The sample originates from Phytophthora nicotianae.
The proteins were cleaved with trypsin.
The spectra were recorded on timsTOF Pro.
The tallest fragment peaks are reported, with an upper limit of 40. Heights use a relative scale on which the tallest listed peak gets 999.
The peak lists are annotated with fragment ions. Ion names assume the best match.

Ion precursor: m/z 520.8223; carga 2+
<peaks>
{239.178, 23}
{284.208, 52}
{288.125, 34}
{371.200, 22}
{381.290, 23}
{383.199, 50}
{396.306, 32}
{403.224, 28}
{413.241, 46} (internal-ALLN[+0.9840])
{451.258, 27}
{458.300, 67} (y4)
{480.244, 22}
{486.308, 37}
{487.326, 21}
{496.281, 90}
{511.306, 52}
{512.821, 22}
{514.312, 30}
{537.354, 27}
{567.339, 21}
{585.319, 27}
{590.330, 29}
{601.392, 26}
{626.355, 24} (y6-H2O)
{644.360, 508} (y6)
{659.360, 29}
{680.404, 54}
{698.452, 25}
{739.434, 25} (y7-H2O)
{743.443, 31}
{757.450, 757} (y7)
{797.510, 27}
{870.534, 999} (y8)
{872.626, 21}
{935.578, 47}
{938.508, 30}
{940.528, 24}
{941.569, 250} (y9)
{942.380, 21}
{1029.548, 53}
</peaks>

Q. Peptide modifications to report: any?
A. Reportable modification: yes; deamidation on N5.

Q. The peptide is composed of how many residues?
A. Peptide length = 10 residues.

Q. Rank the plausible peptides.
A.
* VALLN[+0.9840]ATLPK	98%

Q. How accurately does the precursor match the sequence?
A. Against the calculated m/z of 520.8211, the error is +2.2 ppm.